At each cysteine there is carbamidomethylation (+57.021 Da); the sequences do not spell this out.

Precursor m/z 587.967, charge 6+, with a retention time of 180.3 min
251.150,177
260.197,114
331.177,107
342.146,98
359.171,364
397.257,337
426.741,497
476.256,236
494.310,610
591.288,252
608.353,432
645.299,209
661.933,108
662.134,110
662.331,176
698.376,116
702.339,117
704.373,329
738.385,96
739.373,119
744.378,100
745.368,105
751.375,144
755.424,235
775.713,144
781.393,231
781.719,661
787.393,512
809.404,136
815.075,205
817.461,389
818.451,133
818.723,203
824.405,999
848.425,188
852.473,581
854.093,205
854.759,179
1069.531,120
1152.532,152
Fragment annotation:
260.197  y2+
359.171  internal PFN
397.257  y3+
426.741  y7++
494.310  y4+
608.353  y5+
755.424  y6+
848.425  b22+++
852.473  y7+
Possible sequences:
1. SLEERIQEETHHLVEAIREEGGQPFNPHLK: 0.90
Theoretical neutral mass: 3521.7651 Da
Share of listed intensity explained: 33%
Protein: Cytochrome P450 2J5 (Cyp2j5, O54749)
Precursor neutral mass: 3521.758 Da
Residues the ladder does not order: S1-G22, L29-K30

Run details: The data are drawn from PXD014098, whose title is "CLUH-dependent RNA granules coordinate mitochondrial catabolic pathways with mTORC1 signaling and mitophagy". Organism(s): Mus musculus. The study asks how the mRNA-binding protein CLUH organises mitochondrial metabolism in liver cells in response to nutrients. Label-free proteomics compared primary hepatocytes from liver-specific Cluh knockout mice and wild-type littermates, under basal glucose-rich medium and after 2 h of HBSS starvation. Proteins extracted in 4% SDS, acetone precipitated, reduced/alkylated, LysC/trypsin digested, SDB-RPS StageTip desalted; Easy nLC 1000 with 50 cm C18 column, 240 min gradient, Q Exactive Plus DDA top10 HCD; MaxQuant LFQ. The peptides result from digestion with trypsin. The data were collected using HCD fragmentation.